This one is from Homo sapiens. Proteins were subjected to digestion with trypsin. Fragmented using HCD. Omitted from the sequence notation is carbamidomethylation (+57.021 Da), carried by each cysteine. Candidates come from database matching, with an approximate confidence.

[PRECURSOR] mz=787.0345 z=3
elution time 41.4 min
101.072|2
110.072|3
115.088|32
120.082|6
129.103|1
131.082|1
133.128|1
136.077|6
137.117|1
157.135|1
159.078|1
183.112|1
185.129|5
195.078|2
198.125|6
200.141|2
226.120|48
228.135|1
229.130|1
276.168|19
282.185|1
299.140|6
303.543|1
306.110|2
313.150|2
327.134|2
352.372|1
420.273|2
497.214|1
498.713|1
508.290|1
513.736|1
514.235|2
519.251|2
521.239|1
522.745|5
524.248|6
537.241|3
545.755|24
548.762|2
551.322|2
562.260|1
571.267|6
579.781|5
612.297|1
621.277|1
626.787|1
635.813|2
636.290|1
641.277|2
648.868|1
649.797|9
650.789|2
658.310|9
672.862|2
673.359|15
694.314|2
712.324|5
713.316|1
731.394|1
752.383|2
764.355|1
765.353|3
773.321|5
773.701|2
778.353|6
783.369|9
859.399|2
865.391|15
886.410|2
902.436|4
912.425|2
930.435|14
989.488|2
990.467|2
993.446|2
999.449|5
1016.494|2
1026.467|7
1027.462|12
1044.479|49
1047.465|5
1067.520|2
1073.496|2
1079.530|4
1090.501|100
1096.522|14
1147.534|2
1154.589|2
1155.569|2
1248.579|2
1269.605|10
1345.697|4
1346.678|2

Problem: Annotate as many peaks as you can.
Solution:
* 276.168 = y2
* 519.251 = y4
* 778.353 = y6
* 865.391 = y7
* 993.446 = y8
* 1090.501 = y9
* 545.755 = y9(2+)
* 658.310 = y11(2+)
* 159.078 = b2
* 524.248 = b5
* 712.324 = b7
* 783.369 = b8
* 930.435 = b9
* 1044.479 = b10
* 522.745 = b10(2+)
* 571.267 = b11(2+)
* 1269.605 = b12
* 537.241 = y9-NH3(2+)
* 649.797 = y11-NH3(2+)
* 694.314 = b7-H2O
* 765.353 = b8-H2O
* 912.425 = b9-H2O
* 1026.467 = b10-H2O
* 1027.462 = b10-NH3
* 513.736 = b10-H2O(2+)
* 514.235 = b10-NH3(2+)
* 562.260 = b11-H2O(2+)
* 626.787 = b12-NH3(2+)
* 131.082 = a2
* 902.436 = a9
* 198.125 = int(PQ-CO)
* 226.120 = int(PQ)
* 313.150 = int(PQS)
* 101.072 = Imm-Q
* 110.072 = Imm-H
* 120.082 = Imm-F

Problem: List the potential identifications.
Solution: ASLN(+0.98)HSTAFNPQPQSQMQDTR
Match confidence: 99%

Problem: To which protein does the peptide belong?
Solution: Runt-related transcription factor 1 (RUNX1, Q01196), residues 224 to 244.

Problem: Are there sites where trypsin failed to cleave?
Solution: No missed cleavages.